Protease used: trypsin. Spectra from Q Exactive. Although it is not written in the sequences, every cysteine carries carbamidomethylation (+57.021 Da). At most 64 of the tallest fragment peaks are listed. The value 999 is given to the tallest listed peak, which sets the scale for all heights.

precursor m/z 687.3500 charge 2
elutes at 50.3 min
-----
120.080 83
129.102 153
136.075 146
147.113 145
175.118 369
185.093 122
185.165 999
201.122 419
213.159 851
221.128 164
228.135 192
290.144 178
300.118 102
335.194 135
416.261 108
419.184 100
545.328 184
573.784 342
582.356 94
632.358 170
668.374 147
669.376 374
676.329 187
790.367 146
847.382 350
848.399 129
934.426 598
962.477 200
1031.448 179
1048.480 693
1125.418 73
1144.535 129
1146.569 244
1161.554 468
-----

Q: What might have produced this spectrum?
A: LVINSGNGTVEDR 90%

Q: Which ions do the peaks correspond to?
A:
175.118 → y1
290.144 → y2
419.184 → y3
676.329 → y6
790.367 → y7
847.382 → y8
934.426 → y9
1048.480 → y10
1161.554 → y11
213.159 → b2
1031.448 → y10-NH3
1144.535 → y11-NH3
185.165 → a2
201.122 → internal TV
228.135 → internal IN
Looks chimeric with: DIPSDSQSPISTK, 2+, precursor 687.84. Ions: y1 147.113, y3 335.194, y5 545.328, y6 632.358, y9 962.477